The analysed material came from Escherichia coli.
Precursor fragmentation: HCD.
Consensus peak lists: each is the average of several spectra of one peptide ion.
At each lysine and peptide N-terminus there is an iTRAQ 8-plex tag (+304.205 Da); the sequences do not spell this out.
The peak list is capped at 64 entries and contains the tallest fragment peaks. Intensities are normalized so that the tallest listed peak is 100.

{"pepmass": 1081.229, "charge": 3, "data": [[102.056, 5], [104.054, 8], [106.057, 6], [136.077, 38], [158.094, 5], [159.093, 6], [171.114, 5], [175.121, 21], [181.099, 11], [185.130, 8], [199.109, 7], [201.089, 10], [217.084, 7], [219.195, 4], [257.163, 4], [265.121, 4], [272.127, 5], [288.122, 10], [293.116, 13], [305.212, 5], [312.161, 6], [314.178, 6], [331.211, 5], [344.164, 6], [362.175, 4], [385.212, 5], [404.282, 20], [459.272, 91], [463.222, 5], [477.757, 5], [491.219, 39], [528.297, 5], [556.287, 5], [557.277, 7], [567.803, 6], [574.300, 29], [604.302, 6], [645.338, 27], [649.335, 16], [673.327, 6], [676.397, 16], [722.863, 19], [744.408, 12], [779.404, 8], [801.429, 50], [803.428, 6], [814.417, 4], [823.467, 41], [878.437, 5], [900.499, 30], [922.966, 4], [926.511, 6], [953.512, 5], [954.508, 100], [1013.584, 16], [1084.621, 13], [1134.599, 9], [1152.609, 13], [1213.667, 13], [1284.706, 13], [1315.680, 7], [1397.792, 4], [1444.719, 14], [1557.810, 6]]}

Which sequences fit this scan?
- VGSGAFMPTYELSEALAEAIVGVAN[+0.9840]GAGVR	99%

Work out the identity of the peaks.
| m/z | ion |
|---|---|
| 102.056 | immonium E |
| 104.054 | immonium M |
| 136.077 | immonium Y |
| 158.094 | y_1-NH3 |
| 171.114 | internal VA |
| 175.121 | y_1 |
| 181.099 | internal PT-H2O |
| 185.130 | internal AL |
| 199.109 | internal PT |
| 201.089 | internal EA |
| 217.084 | internal SE |
| 257.163 | y_2-NH3 |
| 265.121 | internal TY |
| 272.127 | internal AEA |
| 288.122 | internal SEA |
| 293.116 | internal YE |
| 305.212 | tag ion |
| 314.178 | internal EAL |
| 331.211 | y_3 |
| 344.164 | internal PTY-H2O |
| 362.175 | internal PTY |
| 385.212 | internal EALA |
| 404.282 | b_1 |
| 459.272 | y_5 |
| 491.219 | internal PTYE |
| 557.277 | y_6-NH3 |
| 574.300 | y_6 |
| 604.302 | internal PTYEL |
| 645.338 | y_7 |
| 676.397 | b_5 |
| 744.408 | y_8 |
| 801.429 | y_9 |
| 823.467 | b_6 |
| 900.499 | y_10 |
| 926.511 | a_7 |
| 954.508 | b_7 |
| 1013.584 | y_11 |
| 1084.621 | y_12 |
| 1134.599 | b_9-H2O |
| 1152.609 | b_9 |
| 1213.667 | y_13 |
| 1284.706 | y_14 |
| 1315.680 | b_10 |
| 1397.792 | y_15 |
| 1444.719 | b_11 |
| 1557.810 | b_12 |

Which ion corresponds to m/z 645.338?
The peak at m/z 645.338 is assigned to y_7, which represents the last 7 residues (ANGAGVR), charge 1+.

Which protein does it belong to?
Thymidine phosphorylase (deoA, P07650), residues 205 to 234.